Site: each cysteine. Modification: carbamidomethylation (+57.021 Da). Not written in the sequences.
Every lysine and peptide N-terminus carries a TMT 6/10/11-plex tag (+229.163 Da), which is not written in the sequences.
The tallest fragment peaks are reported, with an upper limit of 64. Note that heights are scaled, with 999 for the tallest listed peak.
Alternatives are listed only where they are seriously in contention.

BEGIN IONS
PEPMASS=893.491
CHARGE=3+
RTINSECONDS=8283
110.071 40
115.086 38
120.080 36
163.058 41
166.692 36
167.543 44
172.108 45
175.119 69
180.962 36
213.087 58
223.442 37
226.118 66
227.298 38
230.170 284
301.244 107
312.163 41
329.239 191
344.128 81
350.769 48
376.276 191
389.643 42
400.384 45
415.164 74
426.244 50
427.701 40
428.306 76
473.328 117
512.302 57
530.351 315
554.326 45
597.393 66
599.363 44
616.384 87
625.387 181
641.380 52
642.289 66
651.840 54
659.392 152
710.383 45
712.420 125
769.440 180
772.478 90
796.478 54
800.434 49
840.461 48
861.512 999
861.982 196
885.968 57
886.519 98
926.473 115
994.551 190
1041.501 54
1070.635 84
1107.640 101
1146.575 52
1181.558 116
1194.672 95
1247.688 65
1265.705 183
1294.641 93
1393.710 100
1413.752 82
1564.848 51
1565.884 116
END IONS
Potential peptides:
* GPQISGPQISAPDMALNLEGPK | very strong
Modified residues: only the fixed ones; Chemical formula: C112[13C]8H198N28[15N]2O36S; Theoretical neutral mass: 2677.4515 Da; Backbone bonds with an ion: 15 of 21; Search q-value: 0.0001; Taxon: Felis catus; Order not shown by the fragments: G1-Q3, P7-Q8, P12-M14, A15-L16
Interpreted peaks:
mz,ion
530.35,y3
230.17,whole tag
376.28,y1
994.55,b8
1265.71,b11
625.39,b4
769.44,b6
659.39,y4
712.42,b5
473.33,y2
1107.64,b9
886.52,y6
1194.67,b10
772.48,y5
1070.64,y8
1413.75,y11
344.13,PDM internal
415.16,APDM internal
597.39,a4
642.29,PDMALN internal
1247.69,b11-18
512.30,b3
641.38,y4-18

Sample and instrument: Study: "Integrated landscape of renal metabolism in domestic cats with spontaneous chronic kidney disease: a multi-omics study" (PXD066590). Sample origin: Felis catus. Protein digestion was performed with trypsin. The instrument in this experiment was Orbitrap Fusion Lumos.